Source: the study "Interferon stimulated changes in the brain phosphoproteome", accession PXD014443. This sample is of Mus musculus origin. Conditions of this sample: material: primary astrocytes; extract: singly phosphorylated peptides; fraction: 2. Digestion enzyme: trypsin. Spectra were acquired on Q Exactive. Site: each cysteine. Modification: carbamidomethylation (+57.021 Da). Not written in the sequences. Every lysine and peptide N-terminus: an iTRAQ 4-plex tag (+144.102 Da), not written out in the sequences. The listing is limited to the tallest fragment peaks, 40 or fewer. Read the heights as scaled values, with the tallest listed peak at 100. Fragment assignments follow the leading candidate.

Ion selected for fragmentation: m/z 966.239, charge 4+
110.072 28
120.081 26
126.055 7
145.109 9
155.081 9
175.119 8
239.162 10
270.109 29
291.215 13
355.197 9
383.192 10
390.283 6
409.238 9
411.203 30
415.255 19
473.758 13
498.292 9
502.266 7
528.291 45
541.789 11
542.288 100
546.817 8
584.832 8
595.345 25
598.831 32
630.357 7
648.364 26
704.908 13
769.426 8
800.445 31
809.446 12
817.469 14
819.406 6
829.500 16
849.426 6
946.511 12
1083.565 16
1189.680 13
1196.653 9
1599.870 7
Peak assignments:
| m/z | ion |
|---|---|
| 291.215 | y1 +K |
| 390.283 | y2 +V |
| 829.500 | y6 |
| 415.255 | y6 2+ |
| 817.469 | b5 |
| 409.238 | b5 2+ |
| 946.511 | b6 +E |
| 473.758 | b6 2+ |
| 1083.565 | b7 +H |
| 542.288 | b7 2+ |
| 1196.653 | b8 +I |
| 598.831 | b8 2+ |
| 648.364 | b9 2+ +V |
| 704.908 | b10 2+ +L |
| 769.426 | b11 2+ +E |
| 498.292 | y8-H3PO4 2+ |
| 546.817 | y9-H3PO4 2+ |
| 1189.680 | y10-H3PO4 |
| 595.345 | y10-H3PO4 2+ |
| 849.426 | y14-H3PO4 2+ |
| 800.445 | b5-NH3 |
| 809.446 | b12-NH3 2+ |
| 155.081 | PG internal |
| 270.109 | PGD internal |
| 383.192 | PGDL internal |
| 110.072 | Imm-H |
| 120.081 | Imm-F |
| 145.109 | tag ion |
Proposed peptide: GIKDDEHIVLEPGDLFPPFS(+79.97)PPPS(+79.97)PRGEVK (90%)
Mods: phosphorylation on S20 and phosphorylation on S24 | Formula: C162[13C]9H267N40[15N]3O54P2 | Calculated monoisotopic mass: 3860.9157 Da | Cleavages seen: 10 of 29 | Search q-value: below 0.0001 | Protein match: Transmembrane protein 94 (Tmem94, Q7TSH8) | Taxon: Mus musculus | Stretches of unproven order: G1-D5, P12-S24, P25-E28